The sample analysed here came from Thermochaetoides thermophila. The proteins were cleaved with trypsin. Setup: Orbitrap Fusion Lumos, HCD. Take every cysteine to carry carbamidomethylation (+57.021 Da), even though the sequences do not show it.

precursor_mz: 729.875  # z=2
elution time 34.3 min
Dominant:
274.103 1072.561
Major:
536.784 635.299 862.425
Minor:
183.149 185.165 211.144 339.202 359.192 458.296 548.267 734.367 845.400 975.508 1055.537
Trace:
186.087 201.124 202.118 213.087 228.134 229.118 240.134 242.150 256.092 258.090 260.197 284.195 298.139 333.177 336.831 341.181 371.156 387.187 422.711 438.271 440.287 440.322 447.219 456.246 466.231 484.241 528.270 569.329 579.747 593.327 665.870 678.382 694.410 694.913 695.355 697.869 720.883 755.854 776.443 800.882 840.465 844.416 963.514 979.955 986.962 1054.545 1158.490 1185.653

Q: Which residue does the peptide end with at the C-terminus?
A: It is lysine (K).

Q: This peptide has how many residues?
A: Residue count: 14.

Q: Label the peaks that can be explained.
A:
333.177	y3 +GEK
447.219	y4 +N
548.267	y5 +T
635.299	y6 +S
734.367	y7 +V
862.425	y8 +Q
975.508	y9 +L
1072.561	y10 +P
536.784	y10²⁺
1185.653	y11 +L
593.327	y11²⁺
274.103	b3 +TGD
387.187	b4 +L
484.241	b5 +P
844.416	y8-H2O
845.400	y8-NH3
422.711	y8-H2O²⁺
1054.545	y10-H2O
1055.537	y10-NH3
528.270	y10-NH3²⁺
256.092	b3-H2O
466.231	b5-H2O
359.192	a4
456.246	a5
183.149	int(LP-CO)
201.124	int(DL-CO)
211.144	int(LP)
228.134	int(QV)
229.118	int(DL)
242.150	int(LQ)
339.202	int(PLQ)
438.271	int(PLQV)

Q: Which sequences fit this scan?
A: {"TGDLPLQVSTNGEK": "99%"}

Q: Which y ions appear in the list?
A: y3, y4, y5, y6, y7, y8, y9, y10 and y11.

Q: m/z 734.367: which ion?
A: m/z 734.367 is due to y7, that is, the last 7 residues (VSTNGEK), charge 1+.

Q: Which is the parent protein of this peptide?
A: ER membrane protein complex subunit 1 (CTHT_0014680, G0S1S9, Chaetomium thermophilum), residues 750 to 763.